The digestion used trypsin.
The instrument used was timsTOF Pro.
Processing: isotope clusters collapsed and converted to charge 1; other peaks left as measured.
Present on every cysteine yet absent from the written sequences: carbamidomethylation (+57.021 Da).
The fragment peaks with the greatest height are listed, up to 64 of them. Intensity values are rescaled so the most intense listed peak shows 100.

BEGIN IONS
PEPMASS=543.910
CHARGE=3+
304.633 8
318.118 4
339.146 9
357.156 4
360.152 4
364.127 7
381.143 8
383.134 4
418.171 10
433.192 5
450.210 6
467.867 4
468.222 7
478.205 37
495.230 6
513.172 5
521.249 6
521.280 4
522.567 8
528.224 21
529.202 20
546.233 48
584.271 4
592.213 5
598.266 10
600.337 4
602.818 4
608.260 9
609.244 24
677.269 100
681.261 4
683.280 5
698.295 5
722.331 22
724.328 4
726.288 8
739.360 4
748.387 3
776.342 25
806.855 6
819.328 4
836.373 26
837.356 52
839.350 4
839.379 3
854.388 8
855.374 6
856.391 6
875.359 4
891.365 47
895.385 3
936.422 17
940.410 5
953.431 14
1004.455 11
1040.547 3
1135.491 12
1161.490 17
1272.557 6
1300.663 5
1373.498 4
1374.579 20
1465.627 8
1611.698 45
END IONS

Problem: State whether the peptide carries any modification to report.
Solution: Nope.

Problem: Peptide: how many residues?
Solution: The peptide is 13 residues long.

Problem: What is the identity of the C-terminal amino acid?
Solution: Phenylalanine, i.e. F.

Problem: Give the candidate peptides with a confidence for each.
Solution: QQTHMLDVMQDHF
Match probability: 99%

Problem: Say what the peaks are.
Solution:
  418.171 y3
  546.233 y4
  677.269 y5
  776.342 y6
  891.365 y7
  1004.455 y8
  1135.491 y9
  1272.557 y10
  495.230 b4
  739.360 b6
  854.388 b7
  528.224 y4-H2O
  529.202 y4-NH3
  478.205 b4-NH3
  608.260 b5-H2O
  609.244 b5-NH3
  304.633 b5-H2O++
  722.331 b6-NH3
  836.373 b7-H2O
  837.356 b7-NH3
  936.422 b8-NH3
  468.222 b8-H2O++
  598.266 b10-NH3++

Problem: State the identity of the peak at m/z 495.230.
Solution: The identity of the m/z 495.230 peak is b4: the first 4 residues (QQTH), charge 1+.

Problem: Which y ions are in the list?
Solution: y3, y4, y5, y6, y7, y8, y9 and y10.

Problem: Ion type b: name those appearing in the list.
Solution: b4, b6 and b7.

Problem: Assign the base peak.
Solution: m/z 677.269 is due to y5, that is, the last 5 residues (MQDHF), charge 1+.